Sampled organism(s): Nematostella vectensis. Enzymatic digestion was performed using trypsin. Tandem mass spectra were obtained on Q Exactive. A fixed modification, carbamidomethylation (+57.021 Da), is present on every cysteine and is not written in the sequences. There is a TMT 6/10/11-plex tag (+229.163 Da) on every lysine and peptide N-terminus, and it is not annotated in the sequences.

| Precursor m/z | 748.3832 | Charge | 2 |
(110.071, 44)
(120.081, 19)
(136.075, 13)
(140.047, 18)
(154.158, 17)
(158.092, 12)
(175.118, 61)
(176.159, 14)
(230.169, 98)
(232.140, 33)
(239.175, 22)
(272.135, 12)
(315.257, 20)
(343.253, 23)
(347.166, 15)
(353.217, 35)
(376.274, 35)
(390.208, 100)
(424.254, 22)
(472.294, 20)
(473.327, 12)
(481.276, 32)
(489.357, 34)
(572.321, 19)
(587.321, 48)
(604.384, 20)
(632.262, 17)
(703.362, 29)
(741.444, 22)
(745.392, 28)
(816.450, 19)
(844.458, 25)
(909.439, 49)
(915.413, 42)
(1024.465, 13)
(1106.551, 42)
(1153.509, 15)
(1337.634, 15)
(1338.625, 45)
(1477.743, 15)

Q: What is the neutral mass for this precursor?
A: The value is 1494.752 Da, the product of (m/z − 1.00728) and 2.

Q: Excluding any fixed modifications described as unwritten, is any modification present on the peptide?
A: Nope.

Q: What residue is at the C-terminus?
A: Arginine, symbol R.

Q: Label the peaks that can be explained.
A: y3 390.21; intact tag 230.17; y1 175.12; y8 909.44; b3 587.32; b8 1106.55; b5 745.39; b6 844.46; b1 343.25; b2 472.29; a1 315.26; Imm-F 120.08; y10 1153.51; y9 1024.47; y2-NH3 272.14; y1-NH3 158.09

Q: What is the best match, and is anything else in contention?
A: LEDGTVFDTNR
How sure: almost certain

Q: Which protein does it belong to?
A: peptidylprolyl isomerase (NEMVEDRAFT_v1g129106, A7SRS8), residues 138 to 148.